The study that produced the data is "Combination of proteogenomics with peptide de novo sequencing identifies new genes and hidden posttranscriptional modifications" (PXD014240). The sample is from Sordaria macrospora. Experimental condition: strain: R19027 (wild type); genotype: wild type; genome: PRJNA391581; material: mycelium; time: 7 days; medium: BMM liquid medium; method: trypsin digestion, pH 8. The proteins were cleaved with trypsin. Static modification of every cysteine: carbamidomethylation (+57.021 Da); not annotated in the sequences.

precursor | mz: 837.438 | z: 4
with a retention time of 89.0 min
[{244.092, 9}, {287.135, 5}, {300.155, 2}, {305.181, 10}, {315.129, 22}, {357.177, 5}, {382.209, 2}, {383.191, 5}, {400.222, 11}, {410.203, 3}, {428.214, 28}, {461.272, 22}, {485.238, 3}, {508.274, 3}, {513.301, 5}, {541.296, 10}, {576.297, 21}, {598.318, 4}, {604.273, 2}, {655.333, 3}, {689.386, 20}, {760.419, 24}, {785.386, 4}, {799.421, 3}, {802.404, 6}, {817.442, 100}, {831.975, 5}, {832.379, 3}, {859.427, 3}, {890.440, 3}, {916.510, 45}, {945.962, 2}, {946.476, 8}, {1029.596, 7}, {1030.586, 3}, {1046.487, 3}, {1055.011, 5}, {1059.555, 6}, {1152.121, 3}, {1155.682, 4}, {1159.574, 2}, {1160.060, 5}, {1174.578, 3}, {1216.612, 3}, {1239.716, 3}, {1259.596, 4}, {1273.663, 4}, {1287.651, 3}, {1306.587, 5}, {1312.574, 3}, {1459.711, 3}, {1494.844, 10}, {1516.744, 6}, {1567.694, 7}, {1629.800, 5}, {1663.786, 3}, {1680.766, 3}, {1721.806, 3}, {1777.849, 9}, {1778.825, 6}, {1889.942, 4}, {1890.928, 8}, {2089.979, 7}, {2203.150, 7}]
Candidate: GADAIIGGFGGEVDLSQAGHPSAPIIVGAIDGVGTK
Estimated confidence: near certain, 99%
Modifications: none; Chemical formula: C147H236N40O49; Matched intensity: 74%; Bond coverage: 21 of 35; Protein match: Phosphoribosylglycinamide synthetase C-domain domain-containing protein (SMACR_02248, A0A8S8ZEJ9); Neutral mass: 3345.723 Da; Order not shown by the fragments: G1-D3, G11-V13, L15-S16, Q17-H20, P21-A23, P24-I25, G32-V33, G34-K36
Fragment ions:
[{244.092, 9} b3, {287.135, 5} a4, {300.155, 2} int. DAI, {305.181, 10} y3, {315.129, 22} b4, {357.177, 5} int. GAID, {382.209, 2} ?, {383.191, 5} ?, {400.222, 11} y9-H2O++, {410.203, 3} b5-H2O, {428.214, 28} b5, {461.272, 22} y5, {485.238, 3} ?, {508.274, 3} ?, {513.301, 5} a6, {541.296, 10} b6, {576.297, 21} y6, {598.318, 4} b7, {604.273, 2} ?, {655.333, 3} b8, {689.386, 20} y7, {760.419, 24} y8, {785.386, 4} ?, {799.421, 3} y9-H2O, {802.404, 6} b9, {817.442, 100} y9, {831.975, 5} ?, {832.379, 3} ?, {859.427, 3} b10, {890.440, 3} ?, {916.510, 45} y10, {945.962, 2} ?, {946.476, 8} ?, {1029.596, 7} y11, {1030.586, 3} ?, {1046.487, 3} ?, {1055.011, 5} ?, {1059.555, 6} ?, {1152.121, 3} ?, {1155.682, 4} ?, {1159.574, 2} b25++, {1160.060, 5} ?, {1174.578, 3} ?, {1216.612, 3} ?, {1239.716, 3} y13, {1259.596, 4} b14, {1273.663, 4} ?, {1287.651, 3} ?, {1306.587, 5} ?, {1312.574, 3} ?, {1459.711, 3} b16, {1494.844, 10} y16, {1516.744, 6} ?, {1567.694, 7} ?, {1629.800, 5} ?, {1663.786, 3} ?, {1680.766, 3} ?, {1721.806, 3} ?, {1777.849, 9} ?, {1778.825, 6} ?, {1889.942, 4} ?, {1890.928, 8} ?, {2089.979, 7} b23-H2O, {2203.150, 7} y23]